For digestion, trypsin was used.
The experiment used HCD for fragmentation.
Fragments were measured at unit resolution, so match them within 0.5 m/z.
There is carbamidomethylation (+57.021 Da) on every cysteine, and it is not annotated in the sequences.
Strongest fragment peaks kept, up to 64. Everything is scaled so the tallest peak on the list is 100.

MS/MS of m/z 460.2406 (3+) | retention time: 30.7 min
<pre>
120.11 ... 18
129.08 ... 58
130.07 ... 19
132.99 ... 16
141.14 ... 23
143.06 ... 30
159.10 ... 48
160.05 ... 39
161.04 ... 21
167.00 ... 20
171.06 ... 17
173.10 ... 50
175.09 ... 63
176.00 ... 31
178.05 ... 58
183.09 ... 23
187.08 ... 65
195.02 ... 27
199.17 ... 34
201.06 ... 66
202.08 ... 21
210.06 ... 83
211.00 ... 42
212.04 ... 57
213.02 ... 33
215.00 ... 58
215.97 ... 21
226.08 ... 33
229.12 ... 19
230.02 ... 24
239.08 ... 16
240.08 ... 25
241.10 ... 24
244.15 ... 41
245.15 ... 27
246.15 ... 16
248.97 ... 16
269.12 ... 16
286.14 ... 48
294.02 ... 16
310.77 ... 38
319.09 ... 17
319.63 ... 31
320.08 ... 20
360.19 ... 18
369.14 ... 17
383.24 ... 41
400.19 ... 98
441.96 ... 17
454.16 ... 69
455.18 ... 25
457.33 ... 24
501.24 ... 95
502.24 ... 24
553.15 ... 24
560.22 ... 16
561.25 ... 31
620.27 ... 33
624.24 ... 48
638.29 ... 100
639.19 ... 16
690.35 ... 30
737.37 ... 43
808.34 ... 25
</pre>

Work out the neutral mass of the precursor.
The expression (m/z − 1.00728) × 3 evaluates to 1377.700 Da.

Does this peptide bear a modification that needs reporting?
No modifications to list.

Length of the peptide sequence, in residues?
Peptide length = 12 residues.

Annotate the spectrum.
175.09 y1 +R; 400.19 y3 +PQ; 501.24 y4 +T; 638.29 y5 +H; 737.37 y6 +V; 369.14 y6^2; 808.34 y7 +A; 561.25 y10^2 +VDV; 240.08 b2-H2O; 230.02 a2; 502.24 y4 iso1; 639.19 y5 iso1

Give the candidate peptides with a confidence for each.
  QEVDVAVHTPQR (firm)